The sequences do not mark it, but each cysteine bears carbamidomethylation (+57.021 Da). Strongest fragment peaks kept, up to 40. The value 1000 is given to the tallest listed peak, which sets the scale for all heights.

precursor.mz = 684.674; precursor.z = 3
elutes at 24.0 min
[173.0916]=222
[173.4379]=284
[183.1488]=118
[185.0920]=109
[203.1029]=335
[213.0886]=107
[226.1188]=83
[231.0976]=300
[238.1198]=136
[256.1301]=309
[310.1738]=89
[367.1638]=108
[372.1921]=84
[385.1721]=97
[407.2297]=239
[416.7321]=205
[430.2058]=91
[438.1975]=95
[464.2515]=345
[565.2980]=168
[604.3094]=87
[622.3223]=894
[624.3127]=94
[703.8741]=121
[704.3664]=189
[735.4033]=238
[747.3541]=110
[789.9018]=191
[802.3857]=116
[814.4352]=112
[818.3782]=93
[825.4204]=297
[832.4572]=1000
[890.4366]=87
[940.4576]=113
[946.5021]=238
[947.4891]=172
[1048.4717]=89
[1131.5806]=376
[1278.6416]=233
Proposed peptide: ATTEAGDKFGQNPIGTGPYK
Estimated confidence: 0.99
Formula: C90H138N24O31 | Theoretical neutral mass: 2050.9960 Da | Share of listed intensity explained: 77% | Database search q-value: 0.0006 | Organism: Fusobacterium nucleatum | Order taken from the database: A1-T2, T3-E4, G6-D7, G10-Q11, Y19-K20
Peaks accounted for: b2 = 173.0916; int TT-H2O = 185.0920; int TT = 203.1029; int TE-H2O = 213.0886; int TE = 231.0976; b3-H2O = 256.1301; y2 = 310.1738; b4-H2O = 385.1721; y3 = 407.2297; y8 2+ = 416.7321; y4 = 464.2515; y5 = 565.2980; y6-H2O = 604.3094; y6 = 622.3223; y13 2+ = 703.8741; y7 = 735.4033; y15 2+ = 789.9018; y8-H2O = 814.4352; y16 2+ = 825.4204; y8 = 832.4572; y18 2+ = 940.4576; y9 = 946.5021; y11 = 1131.5806; y12 = 1278.6416

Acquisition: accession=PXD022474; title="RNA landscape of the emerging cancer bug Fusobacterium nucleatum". Organism: Fusobacterium nucleatum subsp. nucleatum ATCC 23726. The sample: strain: ATCC 23726. Protein cleavage by trypsin. Instrument used: Orbitrap Fusion. Fragmentation used: HCD.